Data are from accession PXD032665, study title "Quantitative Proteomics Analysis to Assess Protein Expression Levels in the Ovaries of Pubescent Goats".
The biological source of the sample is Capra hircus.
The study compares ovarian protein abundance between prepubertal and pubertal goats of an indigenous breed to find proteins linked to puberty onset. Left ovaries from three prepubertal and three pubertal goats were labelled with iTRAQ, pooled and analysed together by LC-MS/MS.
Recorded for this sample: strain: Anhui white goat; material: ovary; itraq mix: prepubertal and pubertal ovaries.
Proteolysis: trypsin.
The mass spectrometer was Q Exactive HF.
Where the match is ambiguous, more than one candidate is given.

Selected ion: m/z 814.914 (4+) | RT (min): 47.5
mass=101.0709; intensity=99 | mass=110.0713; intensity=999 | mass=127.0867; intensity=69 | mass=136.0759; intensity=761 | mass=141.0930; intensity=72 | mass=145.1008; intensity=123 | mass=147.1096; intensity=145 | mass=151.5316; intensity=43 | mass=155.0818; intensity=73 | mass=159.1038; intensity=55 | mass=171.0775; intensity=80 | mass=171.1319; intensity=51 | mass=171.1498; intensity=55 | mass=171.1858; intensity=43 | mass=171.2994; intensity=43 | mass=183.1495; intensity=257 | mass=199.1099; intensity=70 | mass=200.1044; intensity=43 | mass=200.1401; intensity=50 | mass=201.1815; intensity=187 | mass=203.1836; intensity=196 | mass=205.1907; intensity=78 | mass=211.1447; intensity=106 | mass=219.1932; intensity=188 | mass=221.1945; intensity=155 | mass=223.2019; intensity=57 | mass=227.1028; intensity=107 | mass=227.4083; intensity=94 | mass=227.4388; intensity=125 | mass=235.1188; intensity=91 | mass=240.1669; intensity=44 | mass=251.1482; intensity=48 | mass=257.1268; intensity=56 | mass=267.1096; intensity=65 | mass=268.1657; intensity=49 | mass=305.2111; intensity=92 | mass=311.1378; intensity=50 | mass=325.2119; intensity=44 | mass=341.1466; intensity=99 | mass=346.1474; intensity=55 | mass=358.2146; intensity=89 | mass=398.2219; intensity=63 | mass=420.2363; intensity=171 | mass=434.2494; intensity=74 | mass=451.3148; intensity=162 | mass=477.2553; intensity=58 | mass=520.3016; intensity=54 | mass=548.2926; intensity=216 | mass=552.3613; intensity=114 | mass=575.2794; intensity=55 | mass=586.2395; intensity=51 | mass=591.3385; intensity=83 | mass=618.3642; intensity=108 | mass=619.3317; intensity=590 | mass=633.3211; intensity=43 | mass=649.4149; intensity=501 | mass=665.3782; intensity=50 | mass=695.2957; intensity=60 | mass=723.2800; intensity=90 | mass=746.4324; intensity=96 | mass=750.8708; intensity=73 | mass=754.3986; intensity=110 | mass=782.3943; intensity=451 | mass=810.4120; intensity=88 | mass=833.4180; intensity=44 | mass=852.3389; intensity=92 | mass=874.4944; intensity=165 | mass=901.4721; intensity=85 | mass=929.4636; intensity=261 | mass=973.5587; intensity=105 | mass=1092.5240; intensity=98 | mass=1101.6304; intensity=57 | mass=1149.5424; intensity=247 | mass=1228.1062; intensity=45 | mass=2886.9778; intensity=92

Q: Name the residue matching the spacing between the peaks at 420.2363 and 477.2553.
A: gap=57.0190; residue=glycine (G); residue mass=57.0215

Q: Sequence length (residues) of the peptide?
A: 23 residues.

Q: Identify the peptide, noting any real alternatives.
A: [+304.2054]-DGAAYFYGPIFIHPEETEHEPTK[+304.2054]
Match confidence: high, 99%

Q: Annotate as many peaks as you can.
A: 110.0713 (imm H) | 127.0867 (int(GP-28)) | 136.0759 (imm Y) | 155.0818 (int(GP)) | 183.1495 (int(PI-28)) | 211.1447 (int(PI)) | 227.1028 (int(PE)) | 235.1188 (int(HP)) | 251.1482 (int(IH)) | 267.1096 (int(EH)) | 268.1657 (int(GPI)) | 305.2111 (intact tag) | 311.1378 (int(YF)) | 325.2119 (y(3)^2) | 420.2363 (b(1)) | 451.3148 (y(1)) | 477.2553 (b(2)) | 520.3016 (a(3)) | 548.2926 (b(3)) | 552.3613 (y(2)) | 591.3385 (a(4)) | 619.3317 (b(4)) | 633.3211 (y(13)^3) | 649.4149 (y(3)) | 750.8708 (y(10)^2) | 754.3986 (a(5)) | 782.3943 (b(5)) | 810.4120 (precursor-18^4) | 901.4721 (a(6)) | 929.4636 (b(6)) | 1092.5240 (b(7)) | 1149.5424 (b(8))

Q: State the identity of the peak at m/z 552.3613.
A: m/z 552.3613 represents y(2), namely the last 2 residues (TK), charge 1+.